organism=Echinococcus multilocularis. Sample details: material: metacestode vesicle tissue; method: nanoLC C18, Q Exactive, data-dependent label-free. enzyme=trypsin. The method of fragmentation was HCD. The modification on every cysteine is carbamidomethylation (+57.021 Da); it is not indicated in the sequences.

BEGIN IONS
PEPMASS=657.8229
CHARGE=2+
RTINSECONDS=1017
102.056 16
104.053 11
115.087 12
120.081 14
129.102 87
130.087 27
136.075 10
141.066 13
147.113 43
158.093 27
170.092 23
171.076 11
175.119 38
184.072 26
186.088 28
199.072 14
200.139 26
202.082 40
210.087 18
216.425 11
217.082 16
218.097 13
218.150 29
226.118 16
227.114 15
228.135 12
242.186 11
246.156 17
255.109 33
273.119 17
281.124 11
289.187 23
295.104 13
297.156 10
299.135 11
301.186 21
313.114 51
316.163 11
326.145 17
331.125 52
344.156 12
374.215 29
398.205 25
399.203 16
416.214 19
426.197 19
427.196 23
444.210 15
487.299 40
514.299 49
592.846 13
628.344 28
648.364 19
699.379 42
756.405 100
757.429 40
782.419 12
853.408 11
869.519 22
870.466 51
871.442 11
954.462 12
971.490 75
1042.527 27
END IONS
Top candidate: GGSAATNGPDIQAR (confident, 99%)
Modified residues: none
Explained intensity: 37%
Taxon: Echinococcus multilocularis
Observed mass: 1313.631 Da
Order taken from the database: G1-S3, T6-N7, P9-D10
Matched peaks:
  175.119 y1
  246.156 y2
  374.215 y3
  487.299 y4
  699.379 y6
  756.405 y7
  971.490 y9
  1042.527 y10
  202.082 b3
  273.119 b4
  344.156 b5
  158.093 y1-NH3
  853.408 y8-NH3
  954.462 y9-NH3
  184.072 b3-H2O
  255.109 b4-H2O
  326.145 b5-H2O
  427.196 b6-H2O
  316.163 a5
Apparently also in the isolation window: ESNILKNPQAAK, 2+, precursor 656.86. Ions: y1 147.113, b2 217.082, y2 218.150, y3 289.187, b3 331.125, b4 444.210, y5 514.299, y6 628.344, y8 869.519